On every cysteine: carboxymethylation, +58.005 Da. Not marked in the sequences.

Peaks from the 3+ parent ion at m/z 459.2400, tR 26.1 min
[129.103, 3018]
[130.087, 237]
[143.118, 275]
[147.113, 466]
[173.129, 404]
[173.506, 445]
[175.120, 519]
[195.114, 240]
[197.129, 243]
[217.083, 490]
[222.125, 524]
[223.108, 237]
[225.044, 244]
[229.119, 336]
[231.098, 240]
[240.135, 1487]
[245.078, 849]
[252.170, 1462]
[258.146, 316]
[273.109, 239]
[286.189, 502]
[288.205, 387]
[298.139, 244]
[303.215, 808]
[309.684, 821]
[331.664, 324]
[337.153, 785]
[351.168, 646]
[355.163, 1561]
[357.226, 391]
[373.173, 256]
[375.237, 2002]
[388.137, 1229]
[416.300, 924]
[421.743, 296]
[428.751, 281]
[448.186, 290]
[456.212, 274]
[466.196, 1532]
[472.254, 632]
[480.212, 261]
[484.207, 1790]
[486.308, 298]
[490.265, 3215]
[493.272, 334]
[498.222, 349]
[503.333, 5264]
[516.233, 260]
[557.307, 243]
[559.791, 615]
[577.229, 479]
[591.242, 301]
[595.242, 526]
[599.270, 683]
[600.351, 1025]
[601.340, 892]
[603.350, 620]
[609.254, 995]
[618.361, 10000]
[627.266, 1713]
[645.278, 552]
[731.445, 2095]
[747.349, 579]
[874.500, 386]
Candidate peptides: {"EKDEE[Methyl]IDSIRK": "45%", "EKDE[Methyl]EIDSIRK": "45%"}
Localization is not certain.
Matched peaks for the first candidate:
147.113  y1 +K
303.215  y2 +R
416.300  y3 +I
503.333  y4 +S
252.170  y4++
618.361  y5 +D
309.684  y5++
731.445  y6 +I
874.500  y7 +E[Methyl]
559.791  y9++ +DE
258.146  b2 +EK
373.173  b3 +D
645.278  b5 +EE[Methyl]
129.103  y1-H2O
130.087  y1-NH3
286.189  y2-NH3
486.308  y4-NH3
600.351  y5-H2O
428.751  y7-H2O++
493.272  y8-H2O++
240.135  b2-H2O
355.163  b3-H2O
484.207  b4-H2O
627.266  b5-H2O
217.083  internal DE-CO
229.119  internal ID
245.078  internal DE
273.109  internal EE[Methyl]
357.226  internal SIR
388.137  internal DEE[Methyl]
472.254  internal DSIR
516.233  internal KDEE[Methyl]

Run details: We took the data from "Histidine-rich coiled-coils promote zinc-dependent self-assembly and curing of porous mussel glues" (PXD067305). Taxon: Mytilus edulis. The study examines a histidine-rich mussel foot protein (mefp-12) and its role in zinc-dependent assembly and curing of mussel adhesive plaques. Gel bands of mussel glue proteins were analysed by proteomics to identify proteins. Peptides were produced with trypsin as the protease. Spectra were acquired on Orbitrap Fusion.